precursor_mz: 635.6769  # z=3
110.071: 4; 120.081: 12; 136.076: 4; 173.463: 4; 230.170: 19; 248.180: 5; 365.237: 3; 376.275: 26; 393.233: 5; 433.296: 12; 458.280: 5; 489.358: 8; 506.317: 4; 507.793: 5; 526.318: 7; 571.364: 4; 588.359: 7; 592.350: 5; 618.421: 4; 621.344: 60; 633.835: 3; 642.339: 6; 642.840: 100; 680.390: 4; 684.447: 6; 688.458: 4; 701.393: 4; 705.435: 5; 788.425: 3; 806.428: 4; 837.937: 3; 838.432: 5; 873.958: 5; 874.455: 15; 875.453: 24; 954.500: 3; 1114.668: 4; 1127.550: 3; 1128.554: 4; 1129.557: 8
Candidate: (tmt)-YIDPSFNEAQIK(tmt), carrying a sodium ion in place of a proton (+21.982 Da) at an undetermined site
Conf.: 90%
Could also be: none found
Precursor neutral mass: 1904.009 Da
Assignments:
Imm-F: 120.08
Imm-Y: 136.08
cleaved tag: 230.17
a1: 365.24
y1: 376.28
b1: 393.23
y2: 489.36
b2: 506.32
b3: 621.34
y9-H2O++: 633.84
y9++: 642.84
y4: 688.46

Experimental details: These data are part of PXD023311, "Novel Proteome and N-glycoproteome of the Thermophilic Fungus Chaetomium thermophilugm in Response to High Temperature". This one is from Thermochaetoides thermophila. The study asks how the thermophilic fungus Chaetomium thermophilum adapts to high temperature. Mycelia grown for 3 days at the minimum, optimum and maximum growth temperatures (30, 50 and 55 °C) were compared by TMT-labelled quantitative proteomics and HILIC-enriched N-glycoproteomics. Peptides were produced with trypsin as the protease. The instrument was Q Exactive Plus, and the fragmentation method was HCD.